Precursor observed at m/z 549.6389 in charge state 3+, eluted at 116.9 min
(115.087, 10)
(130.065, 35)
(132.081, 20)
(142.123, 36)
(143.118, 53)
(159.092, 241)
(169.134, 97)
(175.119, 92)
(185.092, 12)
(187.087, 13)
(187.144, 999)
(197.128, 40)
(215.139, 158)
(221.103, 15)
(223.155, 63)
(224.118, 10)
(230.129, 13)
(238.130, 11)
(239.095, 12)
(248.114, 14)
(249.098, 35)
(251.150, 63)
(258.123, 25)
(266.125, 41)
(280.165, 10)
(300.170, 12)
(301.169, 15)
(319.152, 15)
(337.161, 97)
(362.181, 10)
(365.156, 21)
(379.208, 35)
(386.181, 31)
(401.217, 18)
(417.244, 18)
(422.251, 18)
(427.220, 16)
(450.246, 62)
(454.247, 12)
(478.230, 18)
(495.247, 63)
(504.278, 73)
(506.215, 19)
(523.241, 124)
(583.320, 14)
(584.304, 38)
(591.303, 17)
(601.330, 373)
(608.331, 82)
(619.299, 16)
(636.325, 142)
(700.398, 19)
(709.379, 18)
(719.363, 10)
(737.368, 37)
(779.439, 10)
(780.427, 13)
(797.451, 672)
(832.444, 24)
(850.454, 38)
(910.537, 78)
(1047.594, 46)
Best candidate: TLWAQHIPVPSLER
Estimated confidence: almost certain
Also possible: none
Elemental formula: C76H119N21O20
Theoretical neutral mass: 1645.8940 Da
Precursor mass error: +0.5 ppm
Share of listed intensity explained: 82%
From protein: Uncharacterized protein (LtaPh_2209500, A0A640KGX4)
Taxon: Leishmania tarentolae
Neutral mass: 1645.895 Da
Fragment assignments: [(187.144, "a2"), (797.451, "y7"), (601.330, "y5"), (159.092, "W immonium"), (215.139, "b2"), (523.241, "internal-WAQH"), (337.161, "internal-AQH"), (175.119, "y1"), (910.537, "y8"), (504.278, "y4"), (223.155, "internal-HI-CO"), (251.150, "internal-HI"), (450.246, "internal-AQHI"), (1047.594, "y9"), (266.125, "internal-QH"), (197.128, "b2-H2O"), (584.304, "y5-NH3"), (850.454, "b7"), (737.368, "b6"), (379.208, "internal-QHI"), (386.181, "internal-WAQ"), (258.123, "internal-WA"), (832.444, "b7-H2O"), (700.398, "y6"), (417.244, "y3"), (709.379, "a6"), (401.217, "b3"), (427.220, "internal-PSLE"), (301.169, "y5²⁺"), (583.320, "y5-H2O"), (230.129, "internal-WA-CO"), (780.427, "y7-NH3"), (454.247, "b4-H2O"), (185.092, "internal-PS"), (300.170, "internal-LW"), (238.130, "internal-QH-CO"), (719.363, "b6-H2O"), (779.439, "y7-H2O")]

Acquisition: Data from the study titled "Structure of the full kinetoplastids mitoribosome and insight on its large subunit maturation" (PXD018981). Species listed for the study: Leishmania tarentolae and Trypanosoma cruzi cruzi. enzyme=trypsin. Data were collected on Q Exactive.